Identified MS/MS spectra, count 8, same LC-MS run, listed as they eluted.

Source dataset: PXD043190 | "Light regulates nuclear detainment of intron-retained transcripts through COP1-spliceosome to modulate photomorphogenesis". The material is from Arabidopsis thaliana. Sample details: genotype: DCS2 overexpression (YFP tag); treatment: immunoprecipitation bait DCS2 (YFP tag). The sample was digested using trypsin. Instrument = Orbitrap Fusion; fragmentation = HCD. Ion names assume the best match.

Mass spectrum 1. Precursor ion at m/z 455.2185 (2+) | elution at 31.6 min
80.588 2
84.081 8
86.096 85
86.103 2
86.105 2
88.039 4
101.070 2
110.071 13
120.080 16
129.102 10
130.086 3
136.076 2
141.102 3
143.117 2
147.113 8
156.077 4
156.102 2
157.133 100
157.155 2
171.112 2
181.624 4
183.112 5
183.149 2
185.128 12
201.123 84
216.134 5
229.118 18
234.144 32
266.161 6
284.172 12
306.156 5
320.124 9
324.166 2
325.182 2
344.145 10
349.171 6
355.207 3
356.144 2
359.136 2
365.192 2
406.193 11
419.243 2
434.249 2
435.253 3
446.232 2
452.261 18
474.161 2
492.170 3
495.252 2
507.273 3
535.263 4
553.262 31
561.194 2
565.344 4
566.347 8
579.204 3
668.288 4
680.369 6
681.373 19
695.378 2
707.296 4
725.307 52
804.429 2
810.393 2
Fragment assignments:
| m/z | ion |
|---|---|
| 147.113 | y1 +K |
| 234.144 | y2 +S |
| 349.171 | y3 +D |
| 406.193 | y4 +G |
| 553.262 | y5 +F |
| 668.288 | y6 +D |
| 725.307 | y7 +G |
| 185.128 | b2 +AI |
| 129.102 | y1-H2O |
| 130.086 | y1-NH3 |
| 216.134 | y2-H2O |
| 707.296 | y7-H2O |
| 157.133 | a2 |
| 143.117 | internal IG-CO |
| 171.112 | internal IG |
| 320.124 | internal GDF |
| 84.081 | immonium K-NH3 |
| 86.096 | immonium L/I |
| 88.039 | immonium D |
| 120.080 | immonium F |
Proposed peptide: AIGDFGDSK - 0.99
Precursor neutral mass: 908.422 Da
Termini: one end was not made by the enzyme

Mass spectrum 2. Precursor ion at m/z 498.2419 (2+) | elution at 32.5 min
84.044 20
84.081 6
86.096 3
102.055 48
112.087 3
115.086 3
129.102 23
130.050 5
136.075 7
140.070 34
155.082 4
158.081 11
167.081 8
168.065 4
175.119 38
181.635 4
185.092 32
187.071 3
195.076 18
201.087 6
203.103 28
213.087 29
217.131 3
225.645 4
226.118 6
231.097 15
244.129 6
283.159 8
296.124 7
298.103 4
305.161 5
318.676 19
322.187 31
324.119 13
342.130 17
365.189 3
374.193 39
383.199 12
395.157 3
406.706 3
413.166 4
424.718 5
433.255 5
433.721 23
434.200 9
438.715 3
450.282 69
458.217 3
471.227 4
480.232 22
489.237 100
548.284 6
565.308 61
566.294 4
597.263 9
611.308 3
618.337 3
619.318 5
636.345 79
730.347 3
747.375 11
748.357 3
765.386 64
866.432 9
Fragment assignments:
| m/z | ion |
|---|---|
| 175.119 | y1 +R |
| 322.187 | y2 +F |
| 450.282 | y3 +K |
| 565.308 | y4 +D |
| 283.159 | y4^2 |
| 636.345 | y5 +A |
| 318.676 | y5^2 |
| 765.386 | y6 +E |
| 383.199 | y6^2 |
| 866.432 | y7 +T |
| 433.721 | y7^2 |
| 231.097 | b2 +ET |
| 305.161 | y2-NH3 |
| 433.255 | y3-NH3 |
| 548.284 | y4-NH3 |
| 618.337 | y5-H2O |
| 619.318 | y5-NH3 |
| 747.375 | y6-H2O |
| 748.357 | y6-NH3 |
| 374.193 | y6-H2O^2 |
| 424.718 | y7-H2O^2 |
| 213.087 | b2-H2O |
| 342.130 | b3-H2O |
| 413.166 | b4-H2O |
| 102.055 | a1 |
| 203.103 | a2 |
| 489.237 | p-H2O^2 |
| 187.071 | internal AD |
| 201.087 | internal EA |
| 244.129 | internal DK |
| 84.044 | immonium E-H2O |
| 84.081 | immonium K-NH3 |
| 112.087 | immonium R-NH3 |
Proposed peptide: ETEADKFR - 0.99
Protein: ATP synthase subunit b, chloroplastic (atpF, P56759)
Precursor neutral mass: 994.469 Da
Termini: one end was not made by the enzyme

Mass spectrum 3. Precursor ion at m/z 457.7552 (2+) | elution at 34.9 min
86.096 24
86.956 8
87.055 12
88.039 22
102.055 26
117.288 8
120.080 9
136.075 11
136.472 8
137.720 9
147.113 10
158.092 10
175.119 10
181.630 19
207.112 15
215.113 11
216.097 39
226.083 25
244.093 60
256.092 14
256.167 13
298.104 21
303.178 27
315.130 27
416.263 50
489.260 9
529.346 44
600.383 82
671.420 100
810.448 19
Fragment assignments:
| m/z | ion |
|---|---|
| 175.119 | y1 +R |
| 303.178 | y3 +AG |
| 416.263 | y4 +L |
| 529.346 | y5 +I |
| 600.383 | y6 +A |
| 671.420 | y7 +A |
| 244.093 | b2 +NE |
| 315.130 | b3 +A |
| 158.092 | y1-NH3 |
| 215.113 | y2-NH3 |
| 226.083 | b2-H2O |
| 298.104 | b3-NH3 |
| 87.055 | a1 |
| 216.097 | a2 |
| 256.167 | internal AAI |
| 86.096 | immonium L/I |
| 102.055 | immonium E |
Proposed peptide: NEAAILAGR - 0.95
Precursor neutral mass: 913.496 Da
Termini: one end was not made by the enzyme

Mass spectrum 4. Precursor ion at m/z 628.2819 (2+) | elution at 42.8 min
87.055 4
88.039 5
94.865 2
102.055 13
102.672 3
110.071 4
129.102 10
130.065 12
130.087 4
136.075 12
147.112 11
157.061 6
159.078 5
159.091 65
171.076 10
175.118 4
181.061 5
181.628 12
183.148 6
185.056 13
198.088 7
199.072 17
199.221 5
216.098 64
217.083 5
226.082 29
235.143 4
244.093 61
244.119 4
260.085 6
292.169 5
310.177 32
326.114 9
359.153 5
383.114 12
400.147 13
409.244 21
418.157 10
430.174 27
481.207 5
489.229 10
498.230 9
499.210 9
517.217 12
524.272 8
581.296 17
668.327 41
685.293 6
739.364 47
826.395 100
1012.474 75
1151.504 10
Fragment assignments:
| m/z | ion |
|---|---|
| 147.112 | y1 +K |
| 310.177 | y2 +Y |
| 409.244 | y3 +V |
| 524.272 | y4 +D |
| 581.296 | y5 +G |
| 668.327 | y6 +S |
| 739.364 | y7 +A |
| 826.395 | y8 +S |
| 1012.474 | y9 +W |
| 244.093 | b2 +NE |
| 430.174 | b3 +W |
| 129.102 | y1-H2O |
| 130.087 | y1-NH3 |
| 498.230 | y9-NH3^2 |
| 226.082 | b2-H2O |
| 87.055 | a1 |
| 216.098 | a2 |
| 159.078 | internal SA |
| 88.039 | immonium D |
| 102.055 | immonium E |
| 136.075 | immonium Y |
| 159.091 | immonium W |
Proposed peptide: NEWSASGDVYK - 0.99
Protein: Photosystem II 10 kDa polypeptide, chloroplastic (PSBR, P27202)
Precursor neutral mass: 1254.549 Da
Termini: one end was not made by the enzyme

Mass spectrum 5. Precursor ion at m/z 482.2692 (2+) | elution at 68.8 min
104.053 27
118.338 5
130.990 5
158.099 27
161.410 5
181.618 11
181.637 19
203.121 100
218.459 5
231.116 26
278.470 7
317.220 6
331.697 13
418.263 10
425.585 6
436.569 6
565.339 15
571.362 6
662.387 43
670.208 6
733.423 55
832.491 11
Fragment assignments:
| m/z | ion |
|---|---|
| 317.220 | y3 +GLK |
| 418.263 | y4 +T |
| 565.339 | y5 +F |
| 662.387 | y6 +P |
| 331.697 | y6^2 |
| 733.423 | y7 +A |
| 832.491 | y8 +V |
| 231.116 | b2 +MV |
| 203.121 | a2 |
| 104.053 | immonium M |
Proposed peptide: MVAPFTGLK - 0.99
Precursor neutral mass: 962.524 Da
Termini: one end was not made by the enzyme

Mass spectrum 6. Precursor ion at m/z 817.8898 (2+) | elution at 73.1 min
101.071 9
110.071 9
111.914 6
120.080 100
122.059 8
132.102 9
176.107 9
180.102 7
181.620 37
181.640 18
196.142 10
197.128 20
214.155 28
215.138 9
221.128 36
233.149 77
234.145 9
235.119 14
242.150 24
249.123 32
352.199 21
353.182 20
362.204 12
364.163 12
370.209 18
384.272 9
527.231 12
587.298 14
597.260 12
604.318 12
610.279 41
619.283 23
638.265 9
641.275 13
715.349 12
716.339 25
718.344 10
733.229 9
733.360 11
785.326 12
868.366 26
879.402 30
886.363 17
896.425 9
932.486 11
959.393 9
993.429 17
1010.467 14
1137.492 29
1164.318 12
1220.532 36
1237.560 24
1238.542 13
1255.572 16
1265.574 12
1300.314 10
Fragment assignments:
| m/z | ion |
|---|---|
| 132.102 | y1 +L |
| 233.149 | y2 +T |
| 1265.574 | y11 |
| 242.150 | b2 +QL |
| 370.209 | b3 +Q |
| 604.318 | b5 +PH |
| 733.360 | b6 +E |
| 896.425 | b7 +Y |
| 1010.467 | b8 +N |
| 1255.572 | b11 +SGT |
| 215.138 | y2-H2O |
| 362.204 | y3-H2O |
| 352.199 | b3-H2O |
| 353.182 | b3-NH3 |
| 587.298 | b5-NH3 |
| 715.349 | b6-H2O |
| 716.339 | b6-NH3 |
| 879.402 | b7-NH3 |
| 1137.492 | b10-NH3 |
| 1237.560 | b11-H2O |
| 1238.542 | b11-NH3 |
| 619.283 | b11-H2O^2 |
| 101.071 | a1 |
| 214.155 | a2 |
| 221.128 | internal TF-CO |
| 235.119 | internal PH |
| 249.123 | internal TF |
| 364.163 | internal PHE |
| 110.071 | immonium H |
| 120.080 | immonium F |
Proposed peptide: QLQPHEYNSGTFTL - 0.99
Precursor neutral mass: 1633.765 Da
Termini: one end was not made by the enzyme

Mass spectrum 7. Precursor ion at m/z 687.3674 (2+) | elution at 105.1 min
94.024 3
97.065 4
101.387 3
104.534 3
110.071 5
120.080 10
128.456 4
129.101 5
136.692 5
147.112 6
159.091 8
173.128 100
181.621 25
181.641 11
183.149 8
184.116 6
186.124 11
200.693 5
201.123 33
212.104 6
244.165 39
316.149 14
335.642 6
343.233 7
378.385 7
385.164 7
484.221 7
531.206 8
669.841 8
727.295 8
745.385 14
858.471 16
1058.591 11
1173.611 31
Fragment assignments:
| m/z | ion |
|---|---|
| 147.112 | y1 +K |
| 244.165 | y2 +P |
| 343.233 | y3 +V |
| 745.385 | y6 +DWT |
| 858.471 | y7 +I |
| 1058.591 | y9 +SL |
| 1173.611 | y10 +D |
| 201.123 | b2 +SI |
| 316.149 | b3 +D |
| 129.101 | y1-H2O |
| 173.128 | a2 |
| 159.091 | immonium W |
Proposed peptide: SIDSLIDWTVPK - 0.99
Precursor neutral mass: 1372.720 Da
Termini: one end was not made by the enzyme

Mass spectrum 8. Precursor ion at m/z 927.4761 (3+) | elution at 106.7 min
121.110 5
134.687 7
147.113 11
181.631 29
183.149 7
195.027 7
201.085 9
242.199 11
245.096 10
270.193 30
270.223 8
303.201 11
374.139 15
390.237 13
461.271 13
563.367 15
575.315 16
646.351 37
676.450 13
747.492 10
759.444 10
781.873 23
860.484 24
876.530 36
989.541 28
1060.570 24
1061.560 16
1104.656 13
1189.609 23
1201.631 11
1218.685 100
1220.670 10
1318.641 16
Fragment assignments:
| m/z | ion |
|---|---|
| 147.113 | y1 +K |
| 303.201 | y3 +GV |
| 390.237 | y4 +S |
| 461.271 | y5 +A |
| 575.315 | y6 +N |
| 646.351 | y7 +A |
| 759.444 | y8 +I |
| 860.484 | y9 +T |
| 1060.570 | y11 +AE |
| 1189.609 | y12 +E |
| 1318.641 | y13 +E |
| 781.873 | y15^2 +PM[+15.9949] |
| 270.193 | b2 +RI |
| 563.367 | b5 +PPV |
| 676.450 | b6 +L |
| 747.492 | b7 +A |
| 876.530 | b8 +E |
| 1218.685 | b11 +LND |
| 242.199 | a2 |
| 201.085 | internal AE |
| 245.096 | internal PM[+15.9949] |
| 374.139 | internal PM[+15.9949]E |
Proposed peptide: RIPPVLAELNDPM[+15.9949]EEAETIANASGVK - 0.99
Precursor neutral mass: 2779.406 Da
Termini: one end was not made by the enzyme